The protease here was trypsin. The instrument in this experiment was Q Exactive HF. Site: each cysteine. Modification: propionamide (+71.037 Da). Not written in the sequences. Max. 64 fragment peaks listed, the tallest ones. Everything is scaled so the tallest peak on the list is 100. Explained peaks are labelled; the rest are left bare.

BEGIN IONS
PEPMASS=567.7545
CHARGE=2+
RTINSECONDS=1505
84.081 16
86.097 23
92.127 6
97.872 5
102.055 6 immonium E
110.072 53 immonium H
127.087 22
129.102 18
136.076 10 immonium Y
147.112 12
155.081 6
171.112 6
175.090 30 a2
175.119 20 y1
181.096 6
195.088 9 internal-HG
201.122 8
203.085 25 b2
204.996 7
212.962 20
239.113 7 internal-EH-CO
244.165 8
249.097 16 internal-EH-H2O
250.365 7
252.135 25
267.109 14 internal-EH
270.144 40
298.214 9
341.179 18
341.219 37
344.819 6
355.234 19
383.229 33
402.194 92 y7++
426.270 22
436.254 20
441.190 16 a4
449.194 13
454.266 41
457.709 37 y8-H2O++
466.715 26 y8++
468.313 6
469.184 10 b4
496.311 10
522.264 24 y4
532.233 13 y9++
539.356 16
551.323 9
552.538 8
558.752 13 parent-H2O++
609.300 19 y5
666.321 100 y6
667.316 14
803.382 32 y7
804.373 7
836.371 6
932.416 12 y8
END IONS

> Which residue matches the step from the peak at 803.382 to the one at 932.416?
The distance between the peaks is 129.034, which fits the residue mass of glutamate (E), 129.043.

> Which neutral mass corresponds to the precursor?
1133.494 Da, obtained as 2 × (m/z − 1.00728).

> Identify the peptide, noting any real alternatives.
AMEHGSPYSR 99%

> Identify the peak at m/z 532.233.
m/z 532.233 = y9++; the last 9 residues (MEHGSPYSR), charge 2+.